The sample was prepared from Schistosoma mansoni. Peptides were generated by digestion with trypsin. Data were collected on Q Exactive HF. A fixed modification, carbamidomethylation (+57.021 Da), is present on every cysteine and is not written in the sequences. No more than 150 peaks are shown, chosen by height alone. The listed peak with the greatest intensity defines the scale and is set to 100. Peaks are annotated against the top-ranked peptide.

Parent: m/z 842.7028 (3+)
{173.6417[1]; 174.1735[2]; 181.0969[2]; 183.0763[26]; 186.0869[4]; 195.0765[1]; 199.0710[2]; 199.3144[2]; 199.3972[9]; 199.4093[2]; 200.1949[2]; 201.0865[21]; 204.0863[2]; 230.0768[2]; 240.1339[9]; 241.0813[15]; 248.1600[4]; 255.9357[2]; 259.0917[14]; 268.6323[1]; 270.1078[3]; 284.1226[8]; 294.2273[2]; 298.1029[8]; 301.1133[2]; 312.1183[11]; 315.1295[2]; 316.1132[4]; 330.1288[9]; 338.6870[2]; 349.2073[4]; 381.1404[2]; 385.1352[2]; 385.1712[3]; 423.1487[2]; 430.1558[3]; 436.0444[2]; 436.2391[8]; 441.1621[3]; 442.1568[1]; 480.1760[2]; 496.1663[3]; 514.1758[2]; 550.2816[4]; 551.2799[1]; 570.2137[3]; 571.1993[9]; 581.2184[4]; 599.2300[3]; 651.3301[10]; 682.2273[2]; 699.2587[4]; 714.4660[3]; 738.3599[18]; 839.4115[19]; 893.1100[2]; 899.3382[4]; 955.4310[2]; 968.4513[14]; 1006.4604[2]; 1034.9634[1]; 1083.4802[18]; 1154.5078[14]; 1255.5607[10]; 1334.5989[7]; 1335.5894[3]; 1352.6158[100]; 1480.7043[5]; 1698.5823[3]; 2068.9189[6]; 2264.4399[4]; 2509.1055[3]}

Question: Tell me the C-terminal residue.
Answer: K, that is, lysine.

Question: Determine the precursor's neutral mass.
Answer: By the relation M = (m/z − 1.00728) × 3, M is 2525.087 Da.

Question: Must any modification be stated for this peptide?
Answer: No, none to report.

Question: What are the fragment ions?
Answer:
248.1600 → y2+
349.2073 → y3+
436.2391 → y4+
550.2816 → y5+
651.3301 → y6+
738.3599 → y7+
839.4115 → y8+
968.4513 → y9+
1083.4802 → y10+
1154.5078 → y11+
1255.5607 → y12+
1352.6158 → y13+
1480.7043 → y14+
955.4310 → y18++
201.0865 → b2+
330.1288 → b3+
1334.5989 → y13-H2O+
183.0763 → b2-H2O+
312.1183 → b3-H2O+
441.1621 → b4-H2O+
599.2300 → b6-H2O+
899.3382 → b9-H2O+
186.0869 → internal-NA
230.0768 → internal-DN
241.0813 → internal-EE-H2O
259.0917 → internal-EE
298.1029 → internal-EEG-H2O
301.1133 → internal-DNA
315.1295 → internal-NAE
316.1132 → internal-EEG
385.1712 → internal-PTAD
430.1558 → internal-DNAE
551.2799 → y5+ isotope

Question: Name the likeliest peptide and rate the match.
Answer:
1. EAEEGTDNAEKPTADETSTNSTTK [99%]

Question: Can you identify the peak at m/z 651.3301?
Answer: The peak at m/z 651.3301 is assigned to y6+, which represents the last 6 residues (TNSTTK), charge 1+.

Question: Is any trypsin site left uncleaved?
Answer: There are none.